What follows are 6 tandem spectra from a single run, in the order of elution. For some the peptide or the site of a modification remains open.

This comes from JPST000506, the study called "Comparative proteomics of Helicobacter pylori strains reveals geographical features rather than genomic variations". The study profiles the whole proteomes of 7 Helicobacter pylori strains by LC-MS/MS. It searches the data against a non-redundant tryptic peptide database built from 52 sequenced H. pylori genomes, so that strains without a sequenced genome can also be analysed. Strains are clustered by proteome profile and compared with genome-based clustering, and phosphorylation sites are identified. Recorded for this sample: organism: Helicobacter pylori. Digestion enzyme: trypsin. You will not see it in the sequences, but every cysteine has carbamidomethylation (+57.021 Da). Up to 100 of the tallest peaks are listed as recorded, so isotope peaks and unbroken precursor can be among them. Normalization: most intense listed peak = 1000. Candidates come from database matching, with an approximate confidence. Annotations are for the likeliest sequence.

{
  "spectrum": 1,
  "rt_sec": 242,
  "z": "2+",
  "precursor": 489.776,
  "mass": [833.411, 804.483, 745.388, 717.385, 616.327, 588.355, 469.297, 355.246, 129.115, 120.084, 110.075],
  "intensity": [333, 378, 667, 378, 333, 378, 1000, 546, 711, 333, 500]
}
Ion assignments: 355.246 -> b3, 469.297 -> b4, 745.388 -> b6, 129.115 -> a1
Candidates, best first:
  RVVNFESK | very likely
Share of listed intensity explained: 53%
Precursor neutral mass: 977.537 Da

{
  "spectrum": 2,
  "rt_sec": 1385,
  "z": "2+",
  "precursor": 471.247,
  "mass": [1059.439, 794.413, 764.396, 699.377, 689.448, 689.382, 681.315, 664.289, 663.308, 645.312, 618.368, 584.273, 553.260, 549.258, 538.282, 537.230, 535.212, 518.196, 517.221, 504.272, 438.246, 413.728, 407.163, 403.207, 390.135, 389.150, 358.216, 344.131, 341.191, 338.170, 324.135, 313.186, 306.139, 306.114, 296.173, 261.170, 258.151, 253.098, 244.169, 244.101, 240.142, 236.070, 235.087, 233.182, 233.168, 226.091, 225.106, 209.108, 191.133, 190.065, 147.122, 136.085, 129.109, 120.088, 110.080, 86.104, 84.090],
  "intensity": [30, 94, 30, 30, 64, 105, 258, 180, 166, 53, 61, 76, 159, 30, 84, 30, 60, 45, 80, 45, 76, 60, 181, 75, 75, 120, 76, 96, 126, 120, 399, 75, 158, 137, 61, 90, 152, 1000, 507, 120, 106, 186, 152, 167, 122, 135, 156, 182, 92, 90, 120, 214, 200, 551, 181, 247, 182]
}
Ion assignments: 244.169 -> y2, 358.216 -> y3, 618.368 -> y5, 413.728 -> y7^2, 253.098 -> b2, 324.135 -> b3, 341.191 -> y3-NH3, 235.087 -> b2-H2O, 306.114 -> b3-H2O, 681.315 -> b6-NH3
Candidates, best first:
  DHAFLNPK | near certain
Share of listed intensity explained: 33%
Precursor neutral mass: 940.479 Da

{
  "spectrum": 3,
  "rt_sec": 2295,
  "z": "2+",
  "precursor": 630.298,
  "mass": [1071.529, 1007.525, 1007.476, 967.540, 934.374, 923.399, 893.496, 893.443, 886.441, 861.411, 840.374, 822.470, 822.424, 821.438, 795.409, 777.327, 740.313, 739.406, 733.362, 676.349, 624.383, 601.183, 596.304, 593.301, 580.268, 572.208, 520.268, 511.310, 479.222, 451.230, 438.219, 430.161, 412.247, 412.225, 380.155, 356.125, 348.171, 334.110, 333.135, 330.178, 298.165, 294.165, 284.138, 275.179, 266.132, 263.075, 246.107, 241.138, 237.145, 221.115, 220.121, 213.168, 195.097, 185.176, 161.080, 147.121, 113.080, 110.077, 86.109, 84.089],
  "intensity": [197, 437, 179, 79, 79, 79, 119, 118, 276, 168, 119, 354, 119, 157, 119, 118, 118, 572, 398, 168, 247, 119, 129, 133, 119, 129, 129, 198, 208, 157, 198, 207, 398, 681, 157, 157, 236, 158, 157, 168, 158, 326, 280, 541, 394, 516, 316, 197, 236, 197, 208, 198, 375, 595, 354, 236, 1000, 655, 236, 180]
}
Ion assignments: 412.225 -> y4, 624.383 -> y6, 739.406 -> y7, 886.441 -> y8, 1071.529 -> y11, 1007.525 -> y11-CH4SO, 572.208 -> b7-CH4SO
Candidates, best first:
  GMGGAM[+15.9949]DLVHGAK | very likely
Share of listed intensity explained: 17%
Protein's organism: Helicobacter pylori
Precursor neutral mass: 1258.581 Da

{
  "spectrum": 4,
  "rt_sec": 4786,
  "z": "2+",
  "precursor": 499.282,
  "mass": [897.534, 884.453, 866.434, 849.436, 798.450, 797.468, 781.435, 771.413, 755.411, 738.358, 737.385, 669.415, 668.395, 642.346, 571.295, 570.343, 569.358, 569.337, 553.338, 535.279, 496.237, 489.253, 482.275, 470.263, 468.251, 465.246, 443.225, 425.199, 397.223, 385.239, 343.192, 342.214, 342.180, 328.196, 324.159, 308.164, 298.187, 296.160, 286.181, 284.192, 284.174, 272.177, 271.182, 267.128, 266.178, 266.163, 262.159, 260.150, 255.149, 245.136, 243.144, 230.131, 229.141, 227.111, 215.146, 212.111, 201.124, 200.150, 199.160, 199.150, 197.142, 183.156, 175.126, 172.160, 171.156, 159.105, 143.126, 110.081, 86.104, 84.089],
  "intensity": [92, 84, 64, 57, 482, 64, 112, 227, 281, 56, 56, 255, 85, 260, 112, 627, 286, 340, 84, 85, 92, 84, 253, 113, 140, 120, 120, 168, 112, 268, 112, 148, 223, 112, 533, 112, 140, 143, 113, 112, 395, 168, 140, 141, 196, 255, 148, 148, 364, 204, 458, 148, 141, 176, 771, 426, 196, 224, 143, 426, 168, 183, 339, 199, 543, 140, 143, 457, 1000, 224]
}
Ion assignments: 284.174 -> y2, 571.295 -> y4, 642.346 -> y5, 755.411 -> y6, 884.453 -> y7, 866.434 -> y7-H2O
Candidates, best first:
  IEIATWHK | very likely
Share of listed intensity explained: 8%
Precursor neutral mass: 996.549 Da

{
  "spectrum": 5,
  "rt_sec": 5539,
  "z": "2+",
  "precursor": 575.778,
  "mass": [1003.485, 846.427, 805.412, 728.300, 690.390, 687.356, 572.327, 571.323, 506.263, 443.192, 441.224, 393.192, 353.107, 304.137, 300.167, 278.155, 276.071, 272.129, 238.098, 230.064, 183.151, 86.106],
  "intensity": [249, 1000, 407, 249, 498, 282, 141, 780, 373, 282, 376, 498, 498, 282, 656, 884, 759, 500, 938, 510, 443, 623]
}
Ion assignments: 278.155 -> y2, 506.263 -> y4, 690.390 -> y6, 805.412 -> y7
Candidates, best first:
  ANCDLALDMK | toss-up
  ANCDIALDMK | toss-up
The sequence fits with Ile and with Leu.
Precursor neutral mass: 1149.541 Da

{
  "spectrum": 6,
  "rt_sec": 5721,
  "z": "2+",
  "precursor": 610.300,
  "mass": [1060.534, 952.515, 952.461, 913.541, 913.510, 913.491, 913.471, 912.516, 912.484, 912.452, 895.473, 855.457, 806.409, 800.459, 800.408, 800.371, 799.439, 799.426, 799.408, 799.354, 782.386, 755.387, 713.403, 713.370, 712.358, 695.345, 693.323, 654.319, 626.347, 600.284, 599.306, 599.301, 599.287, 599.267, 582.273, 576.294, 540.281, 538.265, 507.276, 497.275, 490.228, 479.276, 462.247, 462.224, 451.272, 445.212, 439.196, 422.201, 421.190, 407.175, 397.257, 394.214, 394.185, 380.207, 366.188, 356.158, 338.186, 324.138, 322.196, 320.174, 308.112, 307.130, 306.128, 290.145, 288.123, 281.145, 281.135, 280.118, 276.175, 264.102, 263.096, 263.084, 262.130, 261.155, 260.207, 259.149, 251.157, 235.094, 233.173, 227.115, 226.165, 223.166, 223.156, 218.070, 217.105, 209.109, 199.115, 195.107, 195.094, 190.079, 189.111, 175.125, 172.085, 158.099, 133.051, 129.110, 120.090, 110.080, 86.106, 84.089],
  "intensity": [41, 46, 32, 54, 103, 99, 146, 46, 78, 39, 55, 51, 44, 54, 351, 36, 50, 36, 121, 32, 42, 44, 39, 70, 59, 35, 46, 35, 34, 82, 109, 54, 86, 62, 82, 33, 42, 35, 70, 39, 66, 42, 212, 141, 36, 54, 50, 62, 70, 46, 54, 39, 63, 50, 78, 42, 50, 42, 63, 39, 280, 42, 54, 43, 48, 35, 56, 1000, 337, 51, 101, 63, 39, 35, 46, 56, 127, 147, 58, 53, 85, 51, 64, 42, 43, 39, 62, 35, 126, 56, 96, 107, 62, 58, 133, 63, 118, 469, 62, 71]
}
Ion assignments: 462.224 -> y4, 599.287 -> y5, 712.358 -> y6, 799.408 -> y7, 912.484 -> y8, 308.112 -> b2, 421.190 -> b3, 445.212 -> y4-NH3, 582.273 -> y5-NH3, 695.345 -> y6-NH3, 782.386 -> y7-NH3, 895.473 -> y8-NH3
Candidates, best first:
  CFLSLHGETR | very likely
Share of listed intensity explained: 13%
Precursor neutral mass: 1218.585 Da